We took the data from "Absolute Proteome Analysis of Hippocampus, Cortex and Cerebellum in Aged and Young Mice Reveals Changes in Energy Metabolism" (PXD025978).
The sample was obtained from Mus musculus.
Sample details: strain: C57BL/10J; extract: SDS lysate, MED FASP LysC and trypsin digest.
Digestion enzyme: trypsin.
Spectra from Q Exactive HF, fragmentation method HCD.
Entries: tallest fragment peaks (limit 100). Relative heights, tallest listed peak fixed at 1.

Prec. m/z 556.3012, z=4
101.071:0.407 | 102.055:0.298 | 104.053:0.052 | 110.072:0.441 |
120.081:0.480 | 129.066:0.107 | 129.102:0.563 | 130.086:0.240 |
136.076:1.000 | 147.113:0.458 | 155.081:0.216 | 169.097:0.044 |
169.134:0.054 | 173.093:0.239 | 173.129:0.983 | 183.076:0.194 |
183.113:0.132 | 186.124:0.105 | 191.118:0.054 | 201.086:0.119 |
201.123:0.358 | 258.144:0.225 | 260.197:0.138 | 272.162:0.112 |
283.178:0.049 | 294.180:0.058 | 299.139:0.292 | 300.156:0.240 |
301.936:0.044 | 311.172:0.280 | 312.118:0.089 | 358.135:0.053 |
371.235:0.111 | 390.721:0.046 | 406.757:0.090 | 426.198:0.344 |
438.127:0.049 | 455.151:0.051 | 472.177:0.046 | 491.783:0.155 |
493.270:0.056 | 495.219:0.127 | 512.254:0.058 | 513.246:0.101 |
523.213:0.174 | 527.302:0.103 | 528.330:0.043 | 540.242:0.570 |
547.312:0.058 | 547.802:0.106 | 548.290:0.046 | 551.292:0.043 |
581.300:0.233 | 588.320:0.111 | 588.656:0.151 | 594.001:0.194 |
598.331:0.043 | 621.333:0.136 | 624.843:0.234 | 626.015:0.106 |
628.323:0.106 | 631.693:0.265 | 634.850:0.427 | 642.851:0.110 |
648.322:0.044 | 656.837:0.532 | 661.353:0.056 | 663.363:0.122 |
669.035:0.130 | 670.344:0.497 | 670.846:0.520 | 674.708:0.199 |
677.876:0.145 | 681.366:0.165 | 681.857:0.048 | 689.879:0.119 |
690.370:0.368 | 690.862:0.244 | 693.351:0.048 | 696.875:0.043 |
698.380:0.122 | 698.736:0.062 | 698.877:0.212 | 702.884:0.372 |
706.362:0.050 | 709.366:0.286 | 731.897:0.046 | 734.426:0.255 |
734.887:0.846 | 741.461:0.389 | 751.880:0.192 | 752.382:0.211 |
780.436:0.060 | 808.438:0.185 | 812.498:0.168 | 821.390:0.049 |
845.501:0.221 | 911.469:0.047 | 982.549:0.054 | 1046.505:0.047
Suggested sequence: EAELRQVQSQAHGLQMRLK
Confidence: 99%
Theoretical neutral mass: 2221.1750 Da | Mass error: +0.3 ppm | Bonds covered: 12 of 18 | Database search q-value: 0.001 | Source protein: Structural maintenance of chromosomes protein 1A (Smc1a, Q9CU62) | Taxon: Mus musculus | Precursor neutral mass: 2221.176 Da
Ions assigned:
  101.071 immonium Q
  102.055 a1
  104.053 immonium M
  110.072 immonium H
  129.102 y1-18
  130.086 y1-17
  147.113 y1
  173.093 a2
  183.076 b2-18
  201.086 b2
  260.197 y2
  300.156 b5^2
  312.118 b3-18
  491.783 y8^2
  527.302 y9^2
  581.300 b5-18
  594.001 y15^3
  631.693 y16^3
  634.850 y11^2
  674.708 y17^3
  689.879 y12-18^2
  690.370 y12-17^2
  698.380 y18^3
  698.877 y12^2
  709.366 b6-18
  808.438 b7-18
  845.501 y7
  982.549 y8